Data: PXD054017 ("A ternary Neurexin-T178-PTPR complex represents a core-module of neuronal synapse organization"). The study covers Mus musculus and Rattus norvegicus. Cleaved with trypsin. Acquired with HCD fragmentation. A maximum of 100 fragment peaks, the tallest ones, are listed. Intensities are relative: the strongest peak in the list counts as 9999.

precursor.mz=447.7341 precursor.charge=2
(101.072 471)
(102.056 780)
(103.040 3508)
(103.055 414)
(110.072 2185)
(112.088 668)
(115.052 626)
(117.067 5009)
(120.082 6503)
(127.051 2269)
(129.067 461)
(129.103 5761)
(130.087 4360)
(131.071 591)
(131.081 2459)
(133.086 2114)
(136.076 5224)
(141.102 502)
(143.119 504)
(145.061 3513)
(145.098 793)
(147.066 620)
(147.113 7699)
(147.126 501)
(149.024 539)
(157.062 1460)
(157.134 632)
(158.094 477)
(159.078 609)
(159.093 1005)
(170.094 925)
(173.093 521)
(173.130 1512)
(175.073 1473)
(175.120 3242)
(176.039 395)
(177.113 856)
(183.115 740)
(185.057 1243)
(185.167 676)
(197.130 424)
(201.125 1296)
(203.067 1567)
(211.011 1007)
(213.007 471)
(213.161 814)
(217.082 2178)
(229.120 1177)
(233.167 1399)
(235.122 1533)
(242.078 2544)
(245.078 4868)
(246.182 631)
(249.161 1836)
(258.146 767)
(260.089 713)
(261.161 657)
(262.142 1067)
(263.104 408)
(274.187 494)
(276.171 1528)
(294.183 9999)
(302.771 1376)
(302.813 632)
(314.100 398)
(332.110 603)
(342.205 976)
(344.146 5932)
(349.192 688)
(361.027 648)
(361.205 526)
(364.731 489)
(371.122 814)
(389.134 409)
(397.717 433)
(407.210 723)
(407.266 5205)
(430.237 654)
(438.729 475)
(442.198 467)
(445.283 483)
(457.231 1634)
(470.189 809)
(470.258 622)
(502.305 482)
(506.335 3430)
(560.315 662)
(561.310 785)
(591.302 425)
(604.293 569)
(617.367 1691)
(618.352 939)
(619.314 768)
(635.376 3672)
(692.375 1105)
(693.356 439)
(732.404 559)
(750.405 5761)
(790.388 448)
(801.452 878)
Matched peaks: 147.113 [y1 +K]; 294.183 [y2 +F]; 407.266 [y3 +L]; 506.335 [y4 +V]; 635.376 [y5 +E]; 750.405 [y6 +D]; 145.061 [b2 +GS]; 260.089 [b3 +D]; 389.134 [b4 +E]; 129.103 [y1-H2O]; 130.087 [y1-NH3]; 276.171 [y2-H2O]; 617.367 [y5-H2O]; 618.352 [y5-NH3]; 127.051 [b2-H2O]; 242.078 [b3-H2O]; 371.122 [b4-H2O]; 470.189 [b5-H2O]; 117.067 [a2]; 438.729 [prec-H2O²⁺]; 175.073 [SD-CO internal]; 185.057 [SD-H2O internal]; 185.167 [VL-CO internal]; 201.125 [EV-CO internal]; 203.067 [SD internal]; 213.161 [VL internal]; 217.082 [DE-CO internal]; 229.120 [EV internal]; 233.167 [LF-CO internal]; 245.078 [DE internal]; 261.161 [LF internal]; 314.100 [SDE-H2O internal]; 332.110 [SDE internal]; 342.205 [EVL internal]; 344.146 [DEV internal]; 457.231 [DEVL internal]; 102.056 [E immonium]; 120.082 [F immonium]
Sequence: GSDEVLFK
Chance of being right: 99%
PTMs: none | Elemental formula: C40H63N9O14 | Monoisotopic mass: 893.4494 Da | Precursor mass error: +4.7 ppm | Explained intensity: 63% | Cleavages seen: 6 of 7 | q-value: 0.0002 | Order not fixed by the main ion series: G1-S2